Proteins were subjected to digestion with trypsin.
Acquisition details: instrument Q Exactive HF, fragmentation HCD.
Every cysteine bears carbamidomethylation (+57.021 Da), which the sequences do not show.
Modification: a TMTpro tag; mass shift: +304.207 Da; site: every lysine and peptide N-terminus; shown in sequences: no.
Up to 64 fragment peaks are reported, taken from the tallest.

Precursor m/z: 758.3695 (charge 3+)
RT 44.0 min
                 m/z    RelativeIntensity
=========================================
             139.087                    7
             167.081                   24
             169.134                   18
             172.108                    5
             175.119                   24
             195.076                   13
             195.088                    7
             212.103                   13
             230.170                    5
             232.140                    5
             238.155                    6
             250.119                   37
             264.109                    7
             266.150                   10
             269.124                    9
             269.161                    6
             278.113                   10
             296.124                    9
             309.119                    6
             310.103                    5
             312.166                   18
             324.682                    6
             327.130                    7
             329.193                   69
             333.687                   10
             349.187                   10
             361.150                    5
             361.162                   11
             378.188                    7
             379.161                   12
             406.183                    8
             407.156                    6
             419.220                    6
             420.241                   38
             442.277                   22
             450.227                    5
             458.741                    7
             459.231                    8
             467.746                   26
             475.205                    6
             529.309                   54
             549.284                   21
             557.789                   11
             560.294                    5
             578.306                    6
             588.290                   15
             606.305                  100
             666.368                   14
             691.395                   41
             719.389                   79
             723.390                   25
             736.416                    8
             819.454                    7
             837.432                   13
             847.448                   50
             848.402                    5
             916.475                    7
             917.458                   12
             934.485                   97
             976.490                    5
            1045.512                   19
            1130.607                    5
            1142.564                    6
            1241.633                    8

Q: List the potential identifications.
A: DEGIQES(ph)PVPNGHSLPGR (almost certain, 99%)

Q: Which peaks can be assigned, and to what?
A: y1 = 175.119, y2 = 232.140, y3 = 329.193, y4 = 442.277, y5 = 529.309, y6 = 666.368, y6^2+ = 333.687, y7 = 723.390, y8 = 837.432, y8^2+ = 419.220, y9 = 934.485, y9^2+ = 467.746, y11 = 1130.607, b1 = 420.241, b2 = 549.284, b3 = 606.305, b4 = 719.389, b5 = 847.448, b6 = 976.490, y3-NH3 = 312.166, y6-H2O^2+ = 324.682, y9-H2O = 916.475, y9-NH3 = 917.458, y9-H2O^2+ = 458.741, y9-NH3^2+ = 459.231, b3-H2O = 588.290, b7-H3PO4 = 1045.512, b8-H3PO4 = 1142.564, b9-H3PO4 = 1241.633, a3 = 578.306, a4 = 691.395, a5 = 819.454, int(GH) = 195.088, int(PN) = 212.103, int(PNG) = 269.124, int(PNGH) = 406.183

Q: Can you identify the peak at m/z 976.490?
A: The m/z 976.490 peak is b6, meaning the first 6 residues (DEGIQE), charge 1+.